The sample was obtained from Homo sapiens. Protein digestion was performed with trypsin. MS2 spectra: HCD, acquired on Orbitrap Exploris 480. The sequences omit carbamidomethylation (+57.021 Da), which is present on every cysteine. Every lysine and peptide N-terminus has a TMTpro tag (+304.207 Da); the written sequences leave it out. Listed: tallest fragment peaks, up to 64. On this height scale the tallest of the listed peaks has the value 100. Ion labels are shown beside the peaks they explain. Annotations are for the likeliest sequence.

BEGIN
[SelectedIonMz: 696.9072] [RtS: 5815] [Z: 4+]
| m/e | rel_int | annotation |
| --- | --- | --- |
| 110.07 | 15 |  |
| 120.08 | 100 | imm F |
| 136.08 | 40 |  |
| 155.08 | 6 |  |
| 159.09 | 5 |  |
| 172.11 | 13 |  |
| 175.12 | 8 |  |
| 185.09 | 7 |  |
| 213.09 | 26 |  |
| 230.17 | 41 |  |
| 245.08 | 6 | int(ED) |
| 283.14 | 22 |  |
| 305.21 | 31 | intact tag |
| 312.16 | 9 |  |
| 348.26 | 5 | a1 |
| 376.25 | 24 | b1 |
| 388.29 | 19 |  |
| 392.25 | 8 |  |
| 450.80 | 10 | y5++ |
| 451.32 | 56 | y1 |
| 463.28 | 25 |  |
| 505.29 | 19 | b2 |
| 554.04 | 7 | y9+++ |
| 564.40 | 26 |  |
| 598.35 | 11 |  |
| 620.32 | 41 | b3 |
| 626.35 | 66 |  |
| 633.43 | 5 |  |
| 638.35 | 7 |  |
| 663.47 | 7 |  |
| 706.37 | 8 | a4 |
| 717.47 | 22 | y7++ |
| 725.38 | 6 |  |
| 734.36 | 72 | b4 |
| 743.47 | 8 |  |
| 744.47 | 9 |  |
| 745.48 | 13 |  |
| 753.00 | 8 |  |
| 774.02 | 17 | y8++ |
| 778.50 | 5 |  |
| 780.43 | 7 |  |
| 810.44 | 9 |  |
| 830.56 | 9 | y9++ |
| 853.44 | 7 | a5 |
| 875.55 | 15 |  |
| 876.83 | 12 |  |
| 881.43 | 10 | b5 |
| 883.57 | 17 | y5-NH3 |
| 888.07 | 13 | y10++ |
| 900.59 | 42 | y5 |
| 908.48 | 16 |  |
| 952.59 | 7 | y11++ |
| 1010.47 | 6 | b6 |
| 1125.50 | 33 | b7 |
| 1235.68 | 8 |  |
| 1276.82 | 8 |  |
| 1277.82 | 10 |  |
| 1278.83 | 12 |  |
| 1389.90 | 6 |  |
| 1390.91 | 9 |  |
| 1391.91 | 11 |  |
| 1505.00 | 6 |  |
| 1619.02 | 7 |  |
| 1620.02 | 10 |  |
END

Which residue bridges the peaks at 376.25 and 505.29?
A residue mass of 129.04, that of glutamate (E), matches the observed gap of 129.04.

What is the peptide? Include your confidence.
AEDNFEDIITKPPVRK
Confidence: 99%
Lower-ranked matches: none

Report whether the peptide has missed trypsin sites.
Number missed: 1, directly after R15.

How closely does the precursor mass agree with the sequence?
Error -0.2 ppm vs. calculated m/z 696.9074.

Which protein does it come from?
Cytoplasmic dynein 1 light intermediate chain 1 (DYNC1LI1, Q9Y6G9), residues 345 to 360.